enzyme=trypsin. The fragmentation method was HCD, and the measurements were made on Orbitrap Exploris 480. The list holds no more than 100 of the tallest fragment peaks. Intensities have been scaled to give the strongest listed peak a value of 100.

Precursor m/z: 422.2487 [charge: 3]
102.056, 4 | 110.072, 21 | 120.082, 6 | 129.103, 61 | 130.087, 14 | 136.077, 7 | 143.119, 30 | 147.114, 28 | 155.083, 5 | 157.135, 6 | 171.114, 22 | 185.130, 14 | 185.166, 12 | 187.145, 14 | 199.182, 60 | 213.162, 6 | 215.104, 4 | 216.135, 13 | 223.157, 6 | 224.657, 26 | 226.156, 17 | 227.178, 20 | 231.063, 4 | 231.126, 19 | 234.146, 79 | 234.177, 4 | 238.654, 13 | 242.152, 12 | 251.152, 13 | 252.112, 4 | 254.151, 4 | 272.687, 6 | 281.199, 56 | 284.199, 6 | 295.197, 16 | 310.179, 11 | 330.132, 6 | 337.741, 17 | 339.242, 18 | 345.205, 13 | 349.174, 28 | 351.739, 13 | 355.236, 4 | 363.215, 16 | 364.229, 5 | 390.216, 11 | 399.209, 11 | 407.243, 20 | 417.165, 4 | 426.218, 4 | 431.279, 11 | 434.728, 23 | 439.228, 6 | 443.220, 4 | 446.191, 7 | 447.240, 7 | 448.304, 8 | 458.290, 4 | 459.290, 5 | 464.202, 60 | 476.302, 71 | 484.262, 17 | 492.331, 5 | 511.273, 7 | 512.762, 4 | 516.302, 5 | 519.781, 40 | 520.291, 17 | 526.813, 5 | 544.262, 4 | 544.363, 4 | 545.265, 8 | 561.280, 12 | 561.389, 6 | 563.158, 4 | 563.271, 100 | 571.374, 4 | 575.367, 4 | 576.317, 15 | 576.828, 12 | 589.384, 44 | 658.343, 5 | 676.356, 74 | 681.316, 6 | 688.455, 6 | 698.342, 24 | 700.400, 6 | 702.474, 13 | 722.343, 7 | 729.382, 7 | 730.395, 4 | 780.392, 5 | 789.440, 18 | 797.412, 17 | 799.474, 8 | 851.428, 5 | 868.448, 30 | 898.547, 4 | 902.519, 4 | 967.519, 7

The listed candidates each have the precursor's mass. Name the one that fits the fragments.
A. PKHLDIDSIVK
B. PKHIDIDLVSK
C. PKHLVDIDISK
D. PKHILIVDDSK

Option D, PKHILIVDDSK.

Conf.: near certain
Peak annotations:
110.072: Imm-H
129.103: y1-H2O
130.087: y1-NH3
147.114: y1
185.166: internal IV-CO
199.182: internal IL-CO
213.162: internal IV
215.104: internal VD
216.135: y2-H2O
223.157: internal HI-CO
226.156: b2
227.178: internal IL
231.063: internal DD
234.146: y2
238.654: b4^2
251.152: internal HI
295.197: b5^2
330.132: internal VDD
345.205: b3-H2O
349.174: y3
351.739: b6^2
363.215: b3
417.165: internal VDDS
443.220: internal IVDD
446.191: y4-H2O
448.304: a4
458.290: b4-H2O
464.202: y4
476.302: b4
492.331: internal KHIL
516.302: b9^2
520.291: y9^2
545.265: y5-H2O
561.389: a5
563.271: y5
571.374: b5-H2O
589.384: b5
658.343: y6-H2O
676.356: y6
702.474: b6
789.440: y7
902.519: y8